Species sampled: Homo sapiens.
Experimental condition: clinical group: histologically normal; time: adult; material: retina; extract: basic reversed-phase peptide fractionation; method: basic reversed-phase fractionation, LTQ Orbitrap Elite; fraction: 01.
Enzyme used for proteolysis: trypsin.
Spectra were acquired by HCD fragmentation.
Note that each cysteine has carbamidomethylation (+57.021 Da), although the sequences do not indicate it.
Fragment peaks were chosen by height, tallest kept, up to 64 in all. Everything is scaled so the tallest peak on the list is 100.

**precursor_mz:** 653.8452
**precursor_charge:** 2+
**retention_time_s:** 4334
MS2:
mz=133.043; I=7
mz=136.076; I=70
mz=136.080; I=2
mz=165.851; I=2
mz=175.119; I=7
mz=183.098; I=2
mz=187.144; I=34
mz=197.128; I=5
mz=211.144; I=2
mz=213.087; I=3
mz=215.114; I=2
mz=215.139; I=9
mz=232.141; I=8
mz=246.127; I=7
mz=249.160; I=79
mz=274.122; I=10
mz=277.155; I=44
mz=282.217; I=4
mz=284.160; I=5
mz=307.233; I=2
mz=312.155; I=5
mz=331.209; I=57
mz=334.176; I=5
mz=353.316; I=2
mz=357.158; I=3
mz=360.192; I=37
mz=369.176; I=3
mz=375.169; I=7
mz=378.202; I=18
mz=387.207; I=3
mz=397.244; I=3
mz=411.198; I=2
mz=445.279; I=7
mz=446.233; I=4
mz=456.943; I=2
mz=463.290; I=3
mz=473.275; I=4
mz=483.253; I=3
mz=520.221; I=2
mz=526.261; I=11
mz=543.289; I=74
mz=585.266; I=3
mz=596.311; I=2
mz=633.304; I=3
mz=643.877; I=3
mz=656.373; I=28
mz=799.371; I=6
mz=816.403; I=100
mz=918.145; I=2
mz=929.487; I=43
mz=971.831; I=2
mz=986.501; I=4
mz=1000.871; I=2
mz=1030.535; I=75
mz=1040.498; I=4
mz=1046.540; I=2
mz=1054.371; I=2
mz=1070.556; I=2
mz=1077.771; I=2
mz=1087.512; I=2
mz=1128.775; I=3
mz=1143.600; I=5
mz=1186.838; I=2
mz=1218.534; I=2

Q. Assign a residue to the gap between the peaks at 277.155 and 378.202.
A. Gap: 101.047 | Match: threonine (T) | Residue mass: 101.048

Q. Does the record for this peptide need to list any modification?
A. No, none to report.

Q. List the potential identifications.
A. YLTICLPDVGR
Probability correct: 99%

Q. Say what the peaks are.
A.
175.119 → y1
232.141 → y2
331.209 → y3
446.233 → y4
543.289 → y5
656.373 → y6
816.403 → y7
929.487 → y8
1030.535 → y9
277.155 → b2
378.202 → b3
215.114 → y2-17
526.261 → y5-17
799.371 → y7-17
360.192 → b3-18
473.275 → b4-18
633.304 → b5-18
249.160 → a2
187.144 → internal-LT-28
197.128 → internal-LT-18
211.144 → internal-LP
213.087 → internal-PD
215.139 → internal-LT
246.127 → internal-IC-28
274.122 → internal-IC
312.155 → internal-PDV
357.158 → internal-TIC-18
369.176 → internal-PDVG
375.169 → internal-TIC
387.207 → internal-ICL
133.043 → Imm-C(cam)
136.076 → Imm-Y

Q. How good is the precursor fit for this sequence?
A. The mass error is +0.6 ppm, as the calculated m/z is 653.8448.

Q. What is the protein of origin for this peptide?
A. Visual pigment-like receptor peropsin (RRH, O14718), residues 124 to 134.

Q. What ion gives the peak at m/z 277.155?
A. At m/z 277.155 the ion is b2, which denotes the first 2 residues (YL), charge 1+.